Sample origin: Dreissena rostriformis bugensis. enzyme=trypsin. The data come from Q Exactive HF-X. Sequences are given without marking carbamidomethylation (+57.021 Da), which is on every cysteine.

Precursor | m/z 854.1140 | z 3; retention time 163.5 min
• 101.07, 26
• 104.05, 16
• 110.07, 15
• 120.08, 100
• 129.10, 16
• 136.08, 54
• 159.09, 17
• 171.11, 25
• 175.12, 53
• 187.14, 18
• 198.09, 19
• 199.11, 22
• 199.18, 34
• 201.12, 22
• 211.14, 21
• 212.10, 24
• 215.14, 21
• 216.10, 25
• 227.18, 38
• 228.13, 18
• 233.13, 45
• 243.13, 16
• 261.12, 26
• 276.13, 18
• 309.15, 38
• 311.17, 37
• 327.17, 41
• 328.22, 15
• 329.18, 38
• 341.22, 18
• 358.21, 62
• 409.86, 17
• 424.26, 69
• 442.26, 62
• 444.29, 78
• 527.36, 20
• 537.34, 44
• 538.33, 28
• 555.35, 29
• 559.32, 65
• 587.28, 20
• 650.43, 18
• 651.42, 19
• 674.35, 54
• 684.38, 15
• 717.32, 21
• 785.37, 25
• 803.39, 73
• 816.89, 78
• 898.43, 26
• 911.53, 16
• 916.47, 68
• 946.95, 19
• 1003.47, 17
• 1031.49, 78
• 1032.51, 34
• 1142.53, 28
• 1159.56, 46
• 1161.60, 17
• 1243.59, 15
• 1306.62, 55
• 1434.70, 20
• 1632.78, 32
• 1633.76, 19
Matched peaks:
| m/z | ion |
|---|---|
| 175.12 | y1 +R |
| 444.29 | y4 +GVL |
| 559.32 | y5 +D |
| 674.35 | y6 +D |
| 803.39 | y7 +E |
| 916.47 | y8 +L |
| 1031.49 | y9 +D |
| 1159.56 | y10 +Q |
| 1306.62 | y11 +F |
| 1434.70 | y12 +Q |
| 1632.78 | y14 +PT |
| 816.89 | y14++ |
| 898.43 | y15++ +Y |
| 946.95 | y16++ +P |
| 227.18 | b2 +LL |
| 341.22 | b3 +N |
| 442.26 | b4 +T |
| 555.35 | b5 +I |
| 785.37 | y7-H2O |
| 1142.53 | y10-NH3 |
| 424.26 | b4-H2O |
| 537.34 | b5-H2O |
| 650.43 | b6-H2O |
| 911.53 | b8-NH3 |
| 199.18 | a2 |
| 527.36 | a5 |
| 171.11 | int(PT-CO) |
| 187.14 | int(TI-CO) |
| 198.09 | int(NT-H2O) |
| 199.11 | int(PT) |
| 211.14 | int(LP) |
| 215.14 | int(TI) |
| 216.10 | int(NT) |
| 228.13 | int(LN) |
| 233.13 | int(PY-CO) |
| 243.13 | int(LE) |
| 261.12 | int(PY) |
| 276.13 | int(QF) |
| 309.15 | int(PTQ-H2O) |
| 311.17 | int(LNT-H2O) |
| 327.17 | int(PTQ) |
| 328.22 | int(TIL) |
| 329.18 | int(LNT) |
| 587.28 | int(PYPTQ) |
| 717.32 | int(PTQFQD) |
| 101.07 | imm(Q) |
| 120.08 | imm(F) |
| 136.08 | imm(Y) |
Best candidate: LLNTILPYPTQFQDLEDDGVLR
Certainty: firm, 99%
Mods: none | Molecular formula: C116H182N28O37 | Monoisotopic mass: 2559.3221 Da | Share of listed intensity explained: 84% | Observed mass: 2559.320 Da